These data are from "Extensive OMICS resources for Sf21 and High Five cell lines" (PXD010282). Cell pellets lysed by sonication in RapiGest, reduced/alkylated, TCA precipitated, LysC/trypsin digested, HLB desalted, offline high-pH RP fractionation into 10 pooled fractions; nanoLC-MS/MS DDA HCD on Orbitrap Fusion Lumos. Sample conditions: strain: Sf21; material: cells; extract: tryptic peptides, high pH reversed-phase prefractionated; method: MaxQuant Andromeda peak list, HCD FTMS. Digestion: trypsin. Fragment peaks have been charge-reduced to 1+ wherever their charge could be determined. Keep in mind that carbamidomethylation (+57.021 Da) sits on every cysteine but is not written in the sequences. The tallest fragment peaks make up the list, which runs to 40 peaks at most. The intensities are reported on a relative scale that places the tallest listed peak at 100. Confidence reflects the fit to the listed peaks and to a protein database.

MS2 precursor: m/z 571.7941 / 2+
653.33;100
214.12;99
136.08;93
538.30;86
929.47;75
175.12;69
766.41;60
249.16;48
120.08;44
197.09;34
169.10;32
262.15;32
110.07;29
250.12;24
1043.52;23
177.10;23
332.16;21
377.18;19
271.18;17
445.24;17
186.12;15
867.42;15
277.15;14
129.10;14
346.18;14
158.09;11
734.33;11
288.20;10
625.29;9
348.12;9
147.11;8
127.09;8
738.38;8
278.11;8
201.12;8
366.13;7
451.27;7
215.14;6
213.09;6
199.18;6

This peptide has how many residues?
9 residues in total.

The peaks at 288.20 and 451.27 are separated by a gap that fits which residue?
It works out to 163.07, which fits tyrosine (Y) (residue mass 163.06).

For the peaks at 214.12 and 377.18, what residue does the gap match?
The observed gap, 163.06, agrees with the residue mass of tyrosine (Y), 163.06.

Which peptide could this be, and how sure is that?
VNYIDSYLR
Chance of being right: 99%

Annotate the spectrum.
136.08 immonium Y, 158.09 y1-NH3+, 175.12 y1+, 186.12 a2+, 197.09 b2-NH3+, 214.12 b2+, 249.16 internal YI-CO, 250.12 internal NY-CO, 271.18 y2-NH3+, 277.15 internal YI, 278.11 internal NY, 288.20 y2+, 348.12 internal DSY-H2O, 366.13 internal DSY, 377.18 b3+, 451.27 y3+, 538.30 y4+, 653.33 y5+, 766.41 y6+, 929.47 y7+, 1043.52 y8+

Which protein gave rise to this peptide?
beta-glucosidase (SFRICE_026911, A0A2H1WB70, Spodoptera frugiperda), residues 439 to 447 (not unique: other genes encoding it, 1).

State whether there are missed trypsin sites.
None were missed.

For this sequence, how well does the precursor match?
Calculated m/z 571.7957 implies an error of -2.7 ppm.

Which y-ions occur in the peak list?
y1, y2, y3, y4, y5, y6, y7 and y8.